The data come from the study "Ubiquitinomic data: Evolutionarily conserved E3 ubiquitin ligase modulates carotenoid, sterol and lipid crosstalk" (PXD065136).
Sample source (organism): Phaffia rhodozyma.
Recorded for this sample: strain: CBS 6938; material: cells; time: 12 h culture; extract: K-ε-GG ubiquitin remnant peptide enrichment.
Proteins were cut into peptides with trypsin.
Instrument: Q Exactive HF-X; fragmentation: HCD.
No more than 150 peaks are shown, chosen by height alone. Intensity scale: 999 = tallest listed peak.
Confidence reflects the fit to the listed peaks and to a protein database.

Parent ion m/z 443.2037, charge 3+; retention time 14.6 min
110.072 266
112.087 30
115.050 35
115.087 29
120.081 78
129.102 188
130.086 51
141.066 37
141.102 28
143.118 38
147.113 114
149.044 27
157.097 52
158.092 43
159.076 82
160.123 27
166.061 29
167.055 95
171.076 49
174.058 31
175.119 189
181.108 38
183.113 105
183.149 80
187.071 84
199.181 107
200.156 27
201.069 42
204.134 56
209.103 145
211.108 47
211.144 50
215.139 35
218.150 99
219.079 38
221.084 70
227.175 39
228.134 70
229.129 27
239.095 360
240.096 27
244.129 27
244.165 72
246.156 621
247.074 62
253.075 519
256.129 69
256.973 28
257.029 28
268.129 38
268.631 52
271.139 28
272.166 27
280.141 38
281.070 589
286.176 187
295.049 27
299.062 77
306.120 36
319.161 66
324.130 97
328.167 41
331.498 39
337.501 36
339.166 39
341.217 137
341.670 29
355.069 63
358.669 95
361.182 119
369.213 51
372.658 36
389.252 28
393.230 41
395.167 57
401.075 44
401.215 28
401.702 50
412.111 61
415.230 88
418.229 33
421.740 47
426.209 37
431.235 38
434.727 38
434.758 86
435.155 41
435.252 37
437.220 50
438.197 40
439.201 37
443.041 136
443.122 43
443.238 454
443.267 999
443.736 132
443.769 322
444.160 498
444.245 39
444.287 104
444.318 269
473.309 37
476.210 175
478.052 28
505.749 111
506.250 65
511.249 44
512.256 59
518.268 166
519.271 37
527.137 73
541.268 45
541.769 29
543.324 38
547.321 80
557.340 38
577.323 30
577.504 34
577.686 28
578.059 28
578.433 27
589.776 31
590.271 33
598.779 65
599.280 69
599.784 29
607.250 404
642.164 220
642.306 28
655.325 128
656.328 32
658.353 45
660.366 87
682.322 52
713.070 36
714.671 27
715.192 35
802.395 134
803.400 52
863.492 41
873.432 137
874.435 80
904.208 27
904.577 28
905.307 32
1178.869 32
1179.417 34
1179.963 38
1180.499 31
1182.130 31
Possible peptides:
#1 MDAHAFHSQQR (prob. 99%)
Modified residues: none
Molecular formula: C55H82N20O17S
Precursor error: +0.4 ppm
Intensity explained: 17%
Cleavages seen: 9 of 10
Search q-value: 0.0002
Protein: Pre-mRNA-processing factor 17 (A0A0F7SRN1)
Taxon: Phaffia rhodozyma
Measured neutral mass: 1326.589 Da
Stretches of unproven order: none
Marked peaks:
ion	m/z
Imm-H	110.072
Imm-R-NH3	112.087
Imm-F	120.081
y1-NH3	158.092
y1	175.119
a2	219.079
b2	247.074
y5-H2O^2	319.161
y5^2	328.167
y8^3	337.501
y9^3	361.182
y6^2	401.702
y3	431.235
y7^2	437.220
y8^2	505.749
y8^2 13C	506.250
y4	518.268
y4 13C	519.271
y9^2	541.268
y9^2 13C	541.769
y10-H2O^2	589.776
y10-NH3^2	590.271
y10^2	598.779
y10^2 13C	599.280
y10^2 13C2	599.784
y5	655.325
y5 13C	656.328
y6	802.395
y6 13C	803.400
y7	873.432
y7 13C	874.435